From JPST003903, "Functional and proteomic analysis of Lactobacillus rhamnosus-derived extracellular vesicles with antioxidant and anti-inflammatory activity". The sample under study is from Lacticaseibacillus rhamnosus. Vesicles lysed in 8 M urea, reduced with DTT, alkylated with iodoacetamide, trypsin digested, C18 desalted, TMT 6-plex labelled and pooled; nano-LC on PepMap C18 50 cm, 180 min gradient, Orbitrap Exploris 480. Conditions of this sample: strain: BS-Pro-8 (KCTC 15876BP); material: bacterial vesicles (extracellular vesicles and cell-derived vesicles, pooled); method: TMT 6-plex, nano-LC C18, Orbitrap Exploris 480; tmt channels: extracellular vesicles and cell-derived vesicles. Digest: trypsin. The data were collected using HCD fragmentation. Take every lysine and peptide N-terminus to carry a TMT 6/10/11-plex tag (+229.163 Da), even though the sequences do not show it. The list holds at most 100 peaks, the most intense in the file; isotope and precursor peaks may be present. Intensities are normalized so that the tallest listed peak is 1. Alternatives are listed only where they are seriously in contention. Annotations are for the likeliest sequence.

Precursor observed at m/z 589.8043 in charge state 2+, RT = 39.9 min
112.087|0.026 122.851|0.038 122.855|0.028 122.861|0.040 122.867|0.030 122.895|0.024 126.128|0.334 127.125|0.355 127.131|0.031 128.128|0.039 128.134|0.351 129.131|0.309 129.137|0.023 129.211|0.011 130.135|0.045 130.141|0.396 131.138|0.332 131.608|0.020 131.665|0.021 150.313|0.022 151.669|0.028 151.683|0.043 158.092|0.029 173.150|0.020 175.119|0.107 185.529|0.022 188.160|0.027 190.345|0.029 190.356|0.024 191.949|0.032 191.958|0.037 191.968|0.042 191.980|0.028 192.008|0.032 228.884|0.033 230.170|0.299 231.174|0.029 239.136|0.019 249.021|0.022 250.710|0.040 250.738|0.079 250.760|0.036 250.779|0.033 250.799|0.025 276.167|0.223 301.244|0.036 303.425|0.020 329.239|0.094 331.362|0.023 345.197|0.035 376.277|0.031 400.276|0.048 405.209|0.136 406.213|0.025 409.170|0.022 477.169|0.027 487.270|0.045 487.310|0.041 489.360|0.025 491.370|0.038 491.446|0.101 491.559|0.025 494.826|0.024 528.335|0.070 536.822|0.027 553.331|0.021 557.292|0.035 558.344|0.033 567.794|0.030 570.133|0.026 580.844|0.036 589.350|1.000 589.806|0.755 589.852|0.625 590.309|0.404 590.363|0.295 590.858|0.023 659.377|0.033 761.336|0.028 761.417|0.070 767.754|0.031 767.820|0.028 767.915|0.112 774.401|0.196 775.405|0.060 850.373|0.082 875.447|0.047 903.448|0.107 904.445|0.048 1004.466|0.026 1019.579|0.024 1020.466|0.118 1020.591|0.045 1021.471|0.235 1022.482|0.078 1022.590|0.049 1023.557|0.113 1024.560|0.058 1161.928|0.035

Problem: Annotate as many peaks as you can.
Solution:
175.119 → y1
276.167 → y2
405.209 → y3
850.373 → y7
329.239 → b1
400.276 → b2
528.335 → b3
659.377 → b4
774.401 → b5
903.448 → b6
158.092 → y1-NH3
301.244 → a1
875.447 → a6
589.806 → precursor++
477.169 → int(MDET)
112.087 → imm. R-NH3
230.170 → tag ion
126.128 → tag reporter
127.125 → tag reporter
127.131 → tag reporter
128.128 → tag reporter
128.134 → tag reporter
129.131 → tag reporter
129.137 → tag reporter
130.135 → tag reporter
130.141 → tag reporter
131.138 → tag reporter
231.174 → tag ion M+1
406.213 → y3 M+1
590.309 → precursor++ M+1
775.405 → b5 M+1
904.445 → b6 M+1

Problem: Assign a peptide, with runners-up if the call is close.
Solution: VAQMDETR
Estimated confidence: almost certain, 99%

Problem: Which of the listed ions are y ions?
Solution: y1, y2, y3 and y7.